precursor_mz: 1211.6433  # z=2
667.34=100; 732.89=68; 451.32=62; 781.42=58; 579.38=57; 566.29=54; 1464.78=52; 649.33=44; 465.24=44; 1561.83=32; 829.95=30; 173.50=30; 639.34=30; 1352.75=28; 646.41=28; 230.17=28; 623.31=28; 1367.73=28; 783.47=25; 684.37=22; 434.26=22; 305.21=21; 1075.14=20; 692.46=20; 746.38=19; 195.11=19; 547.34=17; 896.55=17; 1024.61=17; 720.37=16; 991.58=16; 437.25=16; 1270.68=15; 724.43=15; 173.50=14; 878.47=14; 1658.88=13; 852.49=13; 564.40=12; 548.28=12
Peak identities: 451.32: y1 +K[+304.2071], 564.40: y2 +L, 724.43: y3 +C[+57.0215], 852.49: y4 +Q, 1270.68: y8, 1367.73: y9 +P, 684.37: y9 2+, 1464.78: y10 +P, 732.89: y10 2+, 1561.83: y11 +P, 781.42: y11 2+, 1658.88: y12 +P, 829.95: y12 2+, 878.47: y13 2+ +P, 465.24: b1 +[+304.2071]-C[+57.0215], 566.29: b2 +T, 667.34: b3 +T, 548.28: b2-H2O, 649.33: b3-H2O, 746.38: b4-H2O, 437.25: a1, 639.34: a3, 195.11: internal-PP, 305.21: tag ion
Proposed sequence: [+304.2071]-C[+57.0215]TTPPPPPGPTYQC[+57.0215]LK[+304.2071] (very high, 99%)
Precursor error: +1.6 ppm | Bonds covered: 12 of 15 | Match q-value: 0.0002 | Protein match: Plasminogen (Plg, Q01177) | Location: 262-277 | Residues whose order the peaks leave open: G9-Y12

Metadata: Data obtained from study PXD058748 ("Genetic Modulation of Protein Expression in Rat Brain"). The sample was sourced from Rattus norvegicus. Recorded for this sample: material: whole brain. Proteolysis: trypsin. Peptides were fragmented with HCD and the spectra were recorded on Orbitrap Fusion.